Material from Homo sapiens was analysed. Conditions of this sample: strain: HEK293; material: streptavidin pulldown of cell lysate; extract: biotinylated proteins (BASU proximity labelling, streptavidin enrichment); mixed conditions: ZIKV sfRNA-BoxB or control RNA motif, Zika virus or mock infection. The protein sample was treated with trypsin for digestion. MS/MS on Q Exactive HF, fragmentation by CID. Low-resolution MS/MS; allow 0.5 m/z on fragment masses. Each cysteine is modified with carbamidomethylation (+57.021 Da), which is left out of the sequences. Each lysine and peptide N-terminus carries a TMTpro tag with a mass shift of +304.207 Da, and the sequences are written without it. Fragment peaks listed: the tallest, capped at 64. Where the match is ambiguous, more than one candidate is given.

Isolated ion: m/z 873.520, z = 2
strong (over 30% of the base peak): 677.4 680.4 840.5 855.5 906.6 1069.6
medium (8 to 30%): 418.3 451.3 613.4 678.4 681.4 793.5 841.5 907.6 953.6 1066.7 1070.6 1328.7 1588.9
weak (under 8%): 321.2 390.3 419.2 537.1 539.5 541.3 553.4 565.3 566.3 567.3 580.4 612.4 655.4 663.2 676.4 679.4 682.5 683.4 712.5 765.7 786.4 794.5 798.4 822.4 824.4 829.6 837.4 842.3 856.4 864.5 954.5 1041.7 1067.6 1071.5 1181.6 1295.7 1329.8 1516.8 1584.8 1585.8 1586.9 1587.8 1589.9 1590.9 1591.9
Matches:
* LFDLLYPEK, near certain
Molecular formula: C72[13C]14H134N12[15N]4O21 | Calculated mass: 1745.0261 Da | Backbone bonds with an ion: 8 of 8 | Observed mass: 1745.025 Da | Order not shown by the fragments: none
Marked peaks: a1 at 390.3, b1 at 418.3, b1 M+1 at 419.2, y1 at 451.3, b2 at 565.3, y2 at 580.4, y3 at 677.4, y3 M+1 at 678.4, b3 at 680.4, b3 M+1 at 681.4, b4 at 793.5, b4 M+1 at 794.5, y4-H2O at 822.4, y4 at 840.5, y4 M+1 at 841.5, parent-H2O^2+ at 864.5, b5 at 906.6, b5 M+1 at 907.6, y5 at 953.6, y5 M+1 at 954.5, a6 at 1041.7, y6 at 1066.7, y6 M+1 at 1067.6, b6 at 1069.6, b6 M+1 at 1070.6, y7 at 1181.6, b8 at 1295.7, y8 at 1328.7, y8 M+1 at 1329.8